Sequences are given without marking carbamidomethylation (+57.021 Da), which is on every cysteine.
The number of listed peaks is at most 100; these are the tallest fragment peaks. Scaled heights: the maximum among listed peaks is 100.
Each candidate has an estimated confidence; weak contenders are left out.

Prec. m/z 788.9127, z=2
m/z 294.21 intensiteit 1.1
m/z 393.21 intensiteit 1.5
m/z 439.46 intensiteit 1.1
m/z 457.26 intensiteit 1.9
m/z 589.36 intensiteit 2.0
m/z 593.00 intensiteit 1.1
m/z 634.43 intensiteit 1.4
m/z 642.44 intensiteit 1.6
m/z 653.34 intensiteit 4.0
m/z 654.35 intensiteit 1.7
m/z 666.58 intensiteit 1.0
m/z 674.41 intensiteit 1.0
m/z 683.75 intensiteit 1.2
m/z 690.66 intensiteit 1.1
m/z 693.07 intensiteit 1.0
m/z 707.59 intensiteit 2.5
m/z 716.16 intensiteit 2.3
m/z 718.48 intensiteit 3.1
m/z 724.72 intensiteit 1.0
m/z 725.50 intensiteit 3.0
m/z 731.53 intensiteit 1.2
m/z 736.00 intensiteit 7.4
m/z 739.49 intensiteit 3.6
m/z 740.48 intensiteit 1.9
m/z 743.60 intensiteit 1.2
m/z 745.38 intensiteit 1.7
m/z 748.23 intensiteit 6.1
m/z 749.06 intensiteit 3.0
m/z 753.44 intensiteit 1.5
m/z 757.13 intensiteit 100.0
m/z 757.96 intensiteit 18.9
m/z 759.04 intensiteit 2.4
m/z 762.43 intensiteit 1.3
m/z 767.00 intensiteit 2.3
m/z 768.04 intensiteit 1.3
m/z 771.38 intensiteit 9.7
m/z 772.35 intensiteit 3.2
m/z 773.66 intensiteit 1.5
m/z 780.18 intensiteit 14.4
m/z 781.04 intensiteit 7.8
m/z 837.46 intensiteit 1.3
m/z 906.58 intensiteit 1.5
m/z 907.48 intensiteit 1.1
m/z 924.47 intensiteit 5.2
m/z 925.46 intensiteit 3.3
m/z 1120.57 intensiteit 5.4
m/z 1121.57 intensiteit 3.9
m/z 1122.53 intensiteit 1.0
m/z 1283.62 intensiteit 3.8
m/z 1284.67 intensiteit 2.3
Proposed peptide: VPLERNAGSPVYM(+15.99)K
Posterior probability: 99%
Next best: nothing close
Calculated mass: 1575.8079 Da
Explained intensity: 10%
Bonds covered: 4 of 13
Order taken from the database: P2-G8, P10-Y12, M13-K14
Fragment annotation: 924.47 (b(9)); 653.34 (y(5)); 1283.62 (b(12)); 739.49 (y(13)++); 925.46 (b(9) isotope); 1284.67 (b(12) isotope); 654.35 (y(5) isotope); 837.46 (b(8))

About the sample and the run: Sample details: run type: standard; material: synthetic tryptic peptide pool. Mass spectrometer Orbitrap Fusion ETD, fragmentation CID. Fragments were measured at unit resolution, so match them within 0.5 m/z. No biological sample was used; the peptides were synthesised.